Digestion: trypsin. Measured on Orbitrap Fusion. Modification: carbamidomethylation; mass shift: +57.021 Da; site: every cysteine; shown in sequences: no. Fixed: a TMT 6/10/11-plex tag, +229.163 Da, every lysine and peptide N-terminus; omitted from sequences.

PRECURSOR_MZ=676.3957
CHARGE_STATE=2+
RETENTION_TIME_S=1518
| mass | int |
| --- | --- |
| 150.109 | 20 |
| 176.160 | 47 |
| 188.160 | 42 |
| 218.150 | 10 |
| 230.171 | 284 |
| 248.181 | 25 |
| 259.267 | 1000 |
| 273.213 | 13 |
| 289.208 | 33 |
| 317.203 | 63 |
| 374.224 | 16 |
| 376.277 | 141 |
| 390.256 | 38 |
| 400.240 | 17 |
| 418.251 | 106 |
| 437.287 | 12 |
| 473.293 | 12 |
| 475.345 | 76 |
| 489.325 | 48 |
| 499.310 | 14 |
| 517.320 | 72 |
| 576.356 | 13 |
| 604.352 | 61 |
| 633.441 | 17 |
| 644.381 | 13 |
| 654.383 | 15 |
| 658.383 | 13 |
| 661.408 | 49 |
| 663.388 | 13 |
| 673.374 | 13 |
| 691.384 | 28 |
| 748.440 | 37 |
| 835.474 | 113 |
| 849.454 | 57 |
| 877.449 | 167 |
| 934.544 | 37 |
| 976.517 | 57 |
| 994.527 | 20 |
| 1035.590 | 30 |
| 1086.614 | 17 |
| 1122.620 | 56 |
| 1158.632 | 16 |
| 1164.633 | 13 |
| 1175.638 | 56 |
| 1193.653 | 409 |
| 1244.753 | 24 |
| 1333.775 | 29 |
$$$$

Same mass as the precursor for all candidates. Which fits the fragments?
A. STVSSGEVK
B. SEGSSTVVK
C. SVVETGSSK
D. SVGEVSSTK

Candidate A. Totals of matched b and y ions: 14 for A, 6 for B, 5 for C and 5 for D.

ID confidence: secure
Marked peaks:
  230.171 intact tag
  877.449 b7
  376.277 y1
  835.474 y6
  418.251 b2
  475.345 y2
  517.320 b3
  317.203 b1
  604.352 b4
  976.517 b8
  849.454 a7
  661.408 y4
  489.325 a3
  390.256 a2
  748.440 y5
  934.544 y7
  289.208 a1
  1035.590 y8
  691.384 b5
  400.240 b2-H2O
  499.310 b3-H2O
  644.381 y4-NH3
  576.356 a4
  673.374 b5-H2O
  663.388 a5